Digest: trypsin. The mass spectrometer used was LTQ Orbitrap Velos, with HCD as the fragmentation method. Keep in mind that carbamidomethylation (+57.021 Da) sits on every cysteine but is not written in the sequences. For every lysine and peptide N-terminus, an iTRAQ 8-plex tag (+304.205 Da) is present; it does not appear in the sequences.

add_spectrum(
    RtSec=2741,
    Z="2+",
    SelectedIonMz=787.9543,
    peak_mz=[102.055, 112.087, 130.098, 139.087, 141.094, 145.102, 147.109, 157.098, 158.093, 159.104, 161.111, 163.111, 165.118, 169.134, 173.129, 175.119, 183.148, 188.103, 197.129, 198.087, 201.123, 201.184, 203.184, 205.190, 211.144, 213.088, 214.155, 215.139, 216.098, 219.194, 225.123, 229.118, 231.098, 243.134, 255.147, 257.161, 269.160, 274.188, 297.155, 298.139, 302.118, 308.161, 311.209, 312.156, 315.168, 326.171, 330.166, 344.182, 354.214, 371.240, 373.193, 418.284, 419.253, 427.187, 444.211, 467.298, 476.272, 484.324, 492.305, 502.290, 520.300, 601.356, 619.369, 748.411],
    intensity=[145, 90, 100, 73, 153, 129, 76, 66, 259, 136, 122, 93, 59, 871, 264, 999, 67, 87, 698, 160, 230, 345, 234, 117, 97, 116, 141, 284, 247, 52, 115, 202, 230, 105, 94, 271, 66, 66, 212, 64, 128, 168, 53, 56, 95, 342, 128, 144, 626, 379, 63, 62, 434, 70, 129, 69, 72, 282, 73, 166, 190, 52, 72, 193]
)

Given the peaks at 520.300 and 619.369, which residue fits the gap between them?
The spacing comes out at 99.069. That corresponds to valine (V), residue mass 99.068.

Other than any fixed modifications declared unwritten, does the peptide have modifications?
Modifications to report: none.

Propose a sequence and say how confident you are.
NTVEITELPVR
How sure: 99%
Alternatives: none close

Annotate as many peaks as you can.
102.055 immonium E; 112.087 immonium R-NH3; 158.093 y1-NH3; 175.119 y1; 257.161 y2-NH3; 274.188 y2; 312.156 internal TVE-H2O; 326.171 internal EIT-H2O; 330.166 internal TVE; 344.182 internal EIT; 354.214 y3-NH3; 371.240 y3; 419.253 b1; 467.298 y4-NH3; 484.324 y4; 492.305 a2; 502.290 b2-H2O; 520.300 b2; 601.356 b3-H2O; 619.369 b3; 748.411 b4

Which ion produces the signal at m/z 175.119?
You are looking at y1 at m/z 175.119, which corresponds to the last residue (R), charge 1+.